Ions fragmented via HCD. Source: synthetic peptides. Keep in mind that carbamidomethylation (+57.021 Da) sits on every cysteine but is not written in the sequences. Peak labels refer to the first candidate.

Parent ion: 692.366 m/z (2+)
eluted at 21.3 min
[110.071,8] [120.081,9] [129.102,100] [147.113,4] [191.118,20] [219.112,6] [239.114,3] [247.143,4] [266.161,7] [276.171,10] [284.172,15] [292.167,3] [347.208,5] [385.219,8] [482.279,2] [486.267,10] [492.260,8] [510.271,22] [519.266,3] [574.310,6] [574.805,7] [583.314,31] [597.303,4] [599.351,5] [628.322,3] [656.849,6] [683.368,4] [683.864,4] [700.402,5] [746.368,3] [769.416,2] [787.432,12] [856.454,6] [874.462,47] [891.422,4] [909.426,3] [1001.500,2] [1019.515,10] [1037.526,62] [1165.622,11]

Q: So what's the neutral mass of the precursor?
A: Take the m/z, subtract 1.00728, multiply what remains by 2, and you get 1382.717 Da.

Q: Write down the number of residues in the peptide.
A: It has 12 residues.

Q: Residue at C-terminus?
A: K, lysine.

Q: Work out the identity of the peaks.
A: y_1 = 147.113 | y_2 = 284.172 | y_3 = 385.219 | y_4 = 486.267 | y_5 = 599.351 | y_6 = 700.402 | y_7 = 787.432 | y_8 = 874.462 | y_9 = 1037.526 | y_9++ = 519.266 | y_10 = 1165.622 | y_10++ = 583.314 | y_11++ = 656.849 | b_2 = 219.112 | b_3 = 347.208 | b_4 = 510.271 | b_5 = 597.303 | y_1-H2O = 129.102 | y_2-H2O = 266.161 | y_7-H2O = 769.416 | y_8-H2O = 856.454 | y_9-H2O = 1019.515 | y_10-H2O++ = 574.310 | y_10-NH3++ = 574.805 | b_4-H2O = 492.260 | a_2 = 191.118 | a_4 = 482.279 | precursor-H2O++ = 683.368 | int(TH) = 239.114 | int(FK) = 276.171 | int(KY) = 292.167 | H immonium = 110.071 | F immonium = 120.081 | precursor-H2O++ 13C = 683.864

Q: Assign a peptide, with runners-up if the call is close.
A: AFKYSSTLTTHK
Assignment confidence: confident, 99%

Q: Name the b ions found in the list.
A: b2, b3, b4 and b5.

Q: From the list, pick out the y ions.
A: y1, y2, y3, y4, y5, y6, y7, y8, y9, y10 and y11.